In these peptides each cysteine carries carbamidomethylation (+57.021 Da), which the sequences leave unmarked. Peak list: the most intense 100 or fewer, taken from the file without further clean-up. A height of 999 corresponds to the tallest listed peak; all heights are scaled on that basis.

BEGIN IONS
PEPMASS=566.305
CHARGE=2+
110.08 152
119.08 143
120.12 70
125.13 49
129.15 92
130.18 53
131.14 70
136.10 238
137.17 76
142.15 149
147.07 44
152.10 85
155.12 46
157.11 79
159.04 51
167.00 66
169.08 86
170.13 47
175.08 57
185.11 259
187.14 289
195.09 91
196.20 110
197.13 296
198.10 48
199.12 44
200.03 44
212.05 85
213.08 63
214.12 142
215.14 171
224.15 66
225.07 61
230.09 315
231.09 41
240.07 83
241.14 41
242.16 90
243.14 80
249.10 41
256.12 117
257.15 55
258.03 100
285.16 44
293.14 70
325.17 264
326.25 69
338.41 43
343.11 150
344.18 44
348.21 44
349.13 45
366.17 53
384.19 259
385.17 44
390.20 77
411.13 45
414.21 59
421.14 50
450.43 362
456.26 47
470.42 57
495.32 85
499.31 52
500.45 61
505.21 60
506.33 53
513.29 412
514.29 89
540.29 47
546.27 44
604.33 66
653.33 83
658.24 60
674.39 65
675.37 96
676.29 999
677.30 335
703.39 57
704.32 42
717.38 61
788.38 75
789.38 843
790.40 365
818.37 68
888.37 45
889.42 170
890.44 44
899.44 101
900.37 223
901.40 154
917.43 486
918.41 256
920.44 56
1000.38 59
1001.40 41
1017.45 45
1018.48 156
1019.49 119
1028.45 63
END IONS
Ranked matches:
1. LTQLYEQAR[Label:13C(6)15N(4)]	99%
PTMs: a heavy SILAC label on R9; Elemental formula: C43[13C]6H80N10[15N]4O16; Monoisotopic mass: 1130.5959 Da; Source protein: Fermitin family homolog 3 (FERMT3, Q86UX7); Protein positions: 268-276; Order not shown by the fragments: none
Peak annotations: 185.11 [y1] | 256.12 [y2] | 384.19 [y3] | 513.29 [y4] | 676.29 [y5] | 789.38 [y6] | 917.43 [y7] | 1018.48 [y8] | 215.14 [b2] | 343.11 [b3] | 456.26 [b4] | 366.17 [y3-H2O] | 658.24 [y5-H2O] | 899.44 [y7-H2O] | 900.37 [y7-NH3] | 450.43 [y7-H2O^2] | 1000.38 [y8-H2O] | 197.13 [b2-H2O] | 325.17 [b3-H2O] | 187.14 [a2] | 136.10 [Imm-Y] | 385.17 [y3 13C] | 514.29 [y4 13C] | 677.30 [y5 13C] | 790.40 [y6 13C] | 901.40 [y7-NH3 13C] | 918.41 [y7 13C] | 1019.49 [y8 13C]

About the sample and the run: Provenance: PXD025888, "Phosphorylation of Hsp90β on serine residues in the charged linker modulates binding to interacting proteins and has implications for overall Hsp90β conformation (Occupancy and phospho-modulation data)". The sample material stems from Homo sapiens. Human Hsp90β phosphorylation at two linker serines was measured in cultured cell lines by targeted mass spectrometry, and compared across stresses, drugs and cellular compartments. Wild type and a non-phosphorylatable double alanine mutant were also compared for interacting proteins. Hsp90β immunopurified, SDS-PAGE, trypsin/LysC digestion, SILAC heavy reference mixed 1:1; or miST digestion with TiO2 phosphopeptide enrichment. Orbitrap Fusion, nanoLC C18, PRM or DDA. The instrument used was Orbitrap Fusion. The fragment scans are low resolution (about ±0.5 m/z).